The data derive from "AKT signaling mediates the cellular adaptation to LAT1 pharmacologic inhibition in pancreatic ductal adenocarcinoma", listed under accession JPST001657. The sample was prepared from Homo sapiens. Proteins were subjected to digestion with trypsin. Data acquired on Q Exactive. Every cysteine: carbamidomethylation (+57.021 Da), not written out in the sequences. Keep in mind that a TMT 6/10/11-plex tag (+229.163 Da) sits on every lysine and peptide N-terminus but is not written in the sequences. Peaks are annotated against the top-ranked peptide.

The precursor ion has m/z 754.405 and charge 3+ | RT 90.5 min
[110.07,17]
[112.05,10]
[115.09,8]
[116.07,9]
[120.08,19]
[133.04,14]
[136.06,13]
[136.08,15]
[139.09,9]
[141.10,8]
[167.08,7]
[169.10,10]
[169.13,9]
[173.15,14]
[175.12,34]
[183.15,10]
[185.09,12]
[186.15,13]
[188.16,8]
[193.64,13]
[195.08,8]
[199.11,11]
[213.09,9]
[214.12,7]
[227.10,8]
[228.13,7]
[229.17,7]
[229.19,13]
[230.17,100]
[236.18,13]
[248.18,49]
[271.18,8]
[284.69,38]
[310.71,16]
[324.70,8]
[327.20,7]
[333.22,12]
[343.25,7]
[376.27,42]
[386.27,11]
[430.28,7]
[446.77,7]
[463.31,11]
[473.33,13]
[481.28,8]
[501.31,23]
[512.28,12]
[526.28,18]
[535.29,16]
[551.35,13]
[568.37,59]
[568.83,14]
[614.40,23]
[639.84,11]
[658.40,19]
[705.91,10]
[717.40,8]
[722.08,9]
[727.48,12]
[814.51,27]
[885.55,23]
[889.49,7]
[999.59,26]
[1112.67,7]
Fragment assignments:
C(cam) immonium: 133.04
y1: 175.12
b1 2+: 193.64
int GGV: 214.12
int LGG: 228.13
intact tag: 230.17
y2-NH3: 271.18
b3-H3PO4 2+: 284.69
int LGGV: 327.20
b4-H3PO4 2+: 333.22
b1: 386.27
y5: 501.31
b7-H3PO4 2+: 526.28
b3-H3PO4: 568.37
y6: 614.40
b9-H3PO4 2+: 639.84
y7: 727.48
y8: 814.51
y9: 885.55
y17-H3PO4 2+: 889.49
y10: 999.59
y11: 1112.67
Top candidate: RLS(ph)PPECLNASLLGGVLR
Estimated confidence: confident, 99%
Modifications: phosphorylation on S3
Calculated mass: 2260.1966 Da
Share of listed intensity explained: 48%